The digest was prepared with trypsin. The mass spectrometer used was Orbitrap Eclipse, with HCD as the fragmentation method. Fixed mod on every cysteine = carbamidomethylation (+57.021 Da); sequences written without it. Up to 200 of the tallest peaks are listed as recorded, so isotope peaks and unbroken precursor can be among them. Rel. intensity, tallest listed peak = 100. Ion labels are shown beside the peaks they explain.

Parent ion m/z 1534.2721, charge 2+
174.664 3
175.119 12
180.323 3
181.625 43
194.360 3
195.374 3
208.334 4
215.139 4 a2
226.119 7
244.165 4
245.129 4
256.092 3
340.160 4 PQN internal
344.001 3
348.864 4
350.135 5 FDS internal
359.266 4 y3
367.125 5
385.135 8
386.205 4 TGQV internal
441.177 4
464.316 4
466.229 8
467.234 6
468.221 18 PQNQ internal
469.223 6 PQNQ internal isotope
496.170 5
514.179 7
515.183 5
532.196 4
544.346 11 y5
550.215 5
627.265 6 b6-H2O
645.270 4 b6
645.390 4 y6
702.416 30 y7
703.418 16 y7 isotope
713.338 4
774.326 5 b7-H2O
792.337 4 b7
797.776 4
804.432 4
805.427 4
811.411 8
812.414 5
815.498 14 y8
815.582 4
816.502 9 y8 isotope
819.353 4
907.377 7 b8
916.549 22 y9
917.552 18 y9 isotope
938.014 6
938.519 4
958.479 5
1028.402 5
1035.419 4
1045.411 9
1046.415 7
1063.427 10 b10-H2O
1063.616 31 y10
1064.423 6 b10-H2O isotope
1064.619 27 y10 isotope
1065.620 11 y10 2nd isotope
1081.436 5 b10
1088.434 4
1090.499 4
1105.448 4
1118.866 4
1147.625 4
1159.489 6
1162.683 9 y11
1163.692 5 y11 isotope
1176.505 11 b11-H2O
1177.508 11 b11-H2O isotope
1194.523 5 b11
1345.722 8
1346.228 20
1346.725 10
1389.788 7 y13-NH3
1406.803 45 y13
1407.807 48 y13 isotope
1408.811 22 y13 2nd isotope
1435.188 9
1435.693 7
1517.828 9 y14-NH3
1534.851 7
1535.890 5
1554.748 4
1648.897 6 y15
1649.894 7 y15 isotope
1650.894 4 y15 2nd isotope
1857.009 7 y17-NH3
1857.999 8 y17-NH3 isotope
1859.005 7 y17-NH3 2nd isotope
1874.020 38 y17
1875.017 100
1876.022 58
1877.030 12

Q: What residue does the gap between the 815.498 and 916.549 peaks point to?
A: They sit 101.051 apart, and that matches threonine (T) (residue mass 101.048).

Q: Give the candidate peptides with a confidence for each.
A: LEDGTEFDSSLPQNQPFVFTLGTGQVIK
Probability: 99%
Other contenders: -

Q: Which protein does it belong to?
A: peptidylprolyl isomerase (Fkbp2, A0A9J7GU62), residues 248 to 275.